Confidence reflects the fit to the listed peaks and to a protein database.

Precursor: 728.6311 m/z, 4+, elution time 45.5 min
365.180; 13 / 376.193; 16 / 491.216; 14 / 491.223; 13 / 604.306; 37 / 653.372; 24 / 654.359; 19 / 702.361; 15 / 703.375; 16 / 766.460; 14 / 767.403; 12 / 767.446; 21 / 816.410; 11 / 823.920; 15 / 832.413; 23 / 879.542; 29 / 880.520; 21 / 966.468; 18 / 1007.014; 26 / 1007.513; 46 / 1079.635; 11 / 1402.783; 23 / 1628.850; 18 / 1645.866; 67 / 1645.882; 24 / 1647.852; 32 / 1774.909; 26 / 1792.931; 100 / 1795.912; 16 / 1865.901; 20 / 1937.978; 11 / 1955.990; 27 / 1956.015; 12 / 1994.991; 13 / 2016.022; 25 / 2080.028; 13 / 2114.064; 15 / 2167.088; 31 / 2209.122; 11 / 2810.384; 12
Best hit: VYRVGDEFVVSSAKNIESVEVIDGSGR - 0.60; alternatively anything else - 0.40
Observed mass: 2910.495 Da
Labelled peaks: y4 376.193; y5 491.223; y6 604.306; y7 703.375; y8 832.413; b8 966.468; b20 2209.122

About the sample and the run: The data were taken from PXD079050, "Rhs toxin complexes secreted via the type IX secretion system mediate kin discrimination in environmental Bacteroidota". The sample was obtained from Chryseobacterium nematophagum. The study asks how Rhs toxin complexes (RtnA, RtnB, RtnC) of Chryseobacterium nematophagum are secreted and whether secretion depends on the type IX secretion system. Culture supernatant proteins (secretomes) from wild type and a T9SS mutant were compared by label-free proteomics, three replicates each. Proteolysis was carried out with trypsin. Acquisition instrument: timsTOF HT.